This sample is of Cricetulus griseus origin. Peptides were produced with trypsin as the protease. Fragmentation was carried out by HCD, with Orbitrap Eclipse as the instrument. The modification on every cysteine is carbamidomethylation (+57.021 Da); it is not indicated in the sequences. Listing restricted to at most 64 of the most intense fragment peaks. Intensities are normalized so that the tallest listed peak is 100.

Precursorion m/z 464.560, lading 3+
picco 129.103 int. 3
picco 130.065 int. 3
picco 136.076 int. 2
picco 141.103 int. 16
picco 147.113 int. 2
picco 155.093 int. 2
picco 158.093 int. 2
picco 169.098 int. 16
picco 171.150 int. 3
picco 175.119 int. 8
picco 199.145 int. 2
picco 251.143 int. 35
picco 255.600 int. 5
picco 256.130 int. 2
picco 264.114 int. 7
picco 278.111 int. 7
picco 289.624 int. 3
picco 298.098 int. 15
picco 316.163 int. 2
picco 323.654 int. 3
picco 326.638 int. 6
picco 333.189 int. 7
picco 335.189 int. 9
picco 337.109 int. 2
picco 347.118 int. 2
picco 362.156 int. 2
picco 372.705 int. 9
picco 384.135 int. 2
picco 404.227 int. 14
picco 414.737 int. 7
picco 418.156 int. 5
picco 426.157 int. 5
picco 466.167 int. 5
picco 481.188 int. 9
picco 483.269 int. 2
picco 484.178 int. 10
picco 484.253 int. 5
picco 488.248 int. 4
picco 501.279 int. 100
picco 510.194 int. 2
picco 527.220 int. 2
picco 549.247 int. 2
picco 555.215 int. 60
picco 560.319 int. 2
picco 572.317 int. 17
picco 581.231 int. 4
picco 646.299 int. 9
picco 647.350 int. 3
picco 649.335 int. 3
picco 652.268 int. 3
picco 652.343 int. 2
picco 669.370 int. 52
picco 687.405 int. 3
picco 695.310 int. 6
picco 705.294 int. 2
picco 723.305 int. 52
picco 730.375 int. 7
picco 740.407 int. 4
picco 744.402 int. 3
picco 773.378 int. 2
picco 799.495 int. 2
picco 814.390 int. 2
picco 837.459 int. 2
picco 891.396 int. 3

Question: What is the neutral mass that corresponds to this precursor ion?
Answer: 1390.658 Da; that is (m/z − 1.00728) times 3.

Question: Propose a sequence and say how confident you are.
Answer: HCWAPAPAPASAR (confident, 99%)

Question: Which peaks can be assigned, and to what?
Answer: AP-CO internal (141.103); y1-NH3 (158.093); AP internal (169.098); y1 (175.119); y5^2 (251.143); PAS internal (256.130); b4^2 (278.111); b2 (298.098); y3-NH3 (316.163); b5^2 (326.638); y3 (333.189); y7^2 (335.189); CW internal (347.118); b6^2 (362.156); y4 (404.227); CWA internal (418.156); b3-H2O (466.167); y5-H2O (483.269); b3 (484.178); y5-NH3 (484.253); y5 (501.279); a4 (527.220); b4 (555.215); y6 (572.317); b5 (652.268); y7-NH3 (652.343); y7 (669.370); a6 (695.310); b6-H2O (705.294); b6 (723.305); y8 (740.407); y9 (837.459); b8 (891.396)

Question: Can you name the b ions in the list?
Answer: b2, b3, b4, b5, b6 and b8.

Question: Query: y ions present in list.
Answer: y1, y3, y4, y5, y6, y7, y8 and y9.